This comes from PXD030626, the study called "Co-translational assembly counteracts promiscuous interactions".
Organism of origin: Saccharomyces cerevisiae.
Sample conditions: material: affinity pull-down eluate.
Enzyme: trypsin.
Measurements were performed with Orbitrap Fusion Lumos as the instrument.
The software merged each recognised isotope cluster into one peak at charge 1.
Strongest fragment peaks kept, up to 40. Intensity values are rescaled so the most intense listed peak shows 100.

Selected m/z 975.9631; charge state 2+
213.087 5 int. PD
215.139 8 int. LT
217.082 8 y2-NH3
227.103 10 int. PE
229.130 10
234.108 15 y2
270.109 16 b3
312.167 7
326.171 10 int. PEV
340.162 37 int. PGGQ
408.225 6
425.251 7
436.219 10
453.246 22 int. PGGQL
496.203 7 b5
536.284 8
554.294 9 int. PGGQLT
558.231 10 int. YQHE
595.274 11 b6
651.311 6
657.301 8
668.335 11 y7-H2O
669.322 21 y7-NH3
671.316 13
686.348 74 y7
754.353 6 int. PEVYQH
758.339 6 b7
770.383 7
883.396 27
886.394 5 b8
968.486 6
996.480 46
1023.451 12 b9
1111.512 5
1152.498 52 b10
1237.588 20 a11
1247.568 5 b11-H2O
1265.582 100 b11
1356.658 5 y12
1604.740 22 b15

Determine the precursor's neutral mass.
M = (m/z − 1.00728) × 2 = 1949.912 Da.

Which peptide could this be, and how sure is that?
GPDPEVYQHEIPGGQLTN - 0.99

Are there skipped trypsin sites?
None present.

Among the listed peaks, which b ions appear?
b3, b5, b6, b7, b8, b9, b10, b11 and b15.

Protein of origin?
Pyruvate carboxylase 1 (PYC1, P11154), residues 846 to 863; it is shared, with other genes numbering 1.